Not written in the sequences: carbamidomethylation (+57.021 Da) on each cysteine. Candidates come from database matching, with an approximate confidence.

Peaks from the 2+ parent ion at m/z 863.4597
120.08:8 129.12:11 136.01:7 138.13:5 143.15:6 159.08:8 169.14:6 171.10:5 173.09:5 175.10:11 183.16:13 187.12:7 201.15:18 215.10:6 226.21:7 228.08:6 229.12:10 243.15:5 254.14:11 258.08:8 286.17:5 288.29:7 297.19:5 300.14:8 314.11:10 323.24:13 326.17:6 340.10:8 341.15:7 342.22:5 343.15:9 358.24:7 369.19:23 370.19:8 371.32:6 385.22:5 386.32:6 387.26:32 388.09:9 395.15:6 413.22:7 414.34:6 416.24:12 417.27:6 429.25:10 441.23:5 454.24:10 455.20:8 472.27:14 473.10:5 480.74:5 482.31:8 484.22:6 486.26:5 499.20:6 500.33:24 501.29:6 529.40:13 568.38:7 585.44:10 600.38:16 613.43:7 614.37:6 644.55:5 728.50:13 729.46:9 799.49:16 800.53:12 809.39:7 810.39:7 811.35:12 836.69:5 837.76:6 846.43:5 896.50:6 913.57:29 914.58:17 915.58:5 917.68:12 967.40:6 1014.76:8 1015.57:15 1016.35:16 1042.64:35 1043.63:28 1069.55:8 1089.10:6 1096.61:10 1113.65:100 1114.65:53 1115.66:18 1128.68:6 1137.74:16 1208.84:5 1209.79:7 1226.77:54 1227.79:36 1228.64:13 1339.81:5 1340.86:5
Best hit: EAADIIAENAQALQLR
Confidence: confident, 99%
Other possibilities: none
Error: -0.5 ppm | Matched intensity: 56% | Order not shown by the fragments: E1-A2, A3-D4
Fragment annotation: {"y1": 175.10, "y2": 288.29, "y3": 416.24, "y4": 529.40, "y5": 600.38, "y6": 728.50, "y7": 799.49, "y8": 913.57, "y9": 1042.64, "y10": 1113.65, "y11": 1226.77, "y12": 1339.81, "b2": 201.15, "b4": 387.26, "b5": 500.33, "b6": 613.43, "y8-NH3": 896.50, "y10-NH3": 1096.61, "y11-NH3": 1209.79, "b2-H2O": 183.16, "b3-H2O": 254.14, "b4-H2O": 369.19, "b5-H2O": 482.31, "a2": 173.09, "a5": 472.27, "a6": 585.44, "b4 isotope": 388.09, "b5 isotope": 501.29, "y8 isotope": 914.58, "y9 isotope": 1043.63, "y10 isotope": 1114.65, "y11 isotope": 1227.79, "y12 isotope": 1340.86}

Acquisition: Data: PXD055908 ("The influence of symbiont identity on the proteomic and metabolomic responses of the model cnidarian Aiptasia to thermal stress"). Organism of origin: Exaiptasia diaphana. Recorded for this sample: material: host tissue fraction (symbionts removed). Protease: trypsin. MS/MS on Orbitrap Fusion Lumos, fragmentation by HCD. Fragment m/z values are accurate only to about 0.5.